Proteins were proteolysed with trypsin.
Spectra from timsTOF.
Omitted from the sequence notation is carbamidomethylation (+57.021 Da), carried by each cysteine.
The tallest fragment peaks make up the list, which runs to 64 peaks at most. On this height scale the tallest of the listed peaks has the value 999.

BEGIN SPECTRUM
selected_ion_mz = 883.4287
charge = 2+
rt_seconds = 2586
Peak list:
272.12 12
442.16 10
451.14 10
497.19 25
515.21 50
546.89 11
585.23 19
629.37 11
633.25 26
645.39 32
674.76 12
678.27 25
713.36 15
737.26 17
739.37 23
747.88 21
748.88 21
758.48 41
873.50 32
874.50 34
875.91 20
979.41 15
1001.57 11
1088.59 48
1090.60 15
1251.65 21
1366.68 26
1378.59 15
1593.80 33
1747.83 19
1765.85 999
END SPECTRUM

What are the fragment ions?
y5 645.39
y6 +L 758.48
y7 +D 873.50
y8 +Q 1001.57
y9 +S 1088.59
y10 +Y 1251.65
y11 +D 1366.68
y12++ +Q 747.88
y13 +V 1593.80
b3 +GDV 272.12
b5 +QD 515.21
b6 +Y 678.27
b12 1378.59
y12-NH3++ 739.37
b5-H2O 497.19
prec 1765.85
y7 M+1 874.50

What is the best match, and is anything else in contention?
- GDVQDYSQDLQEIKK	high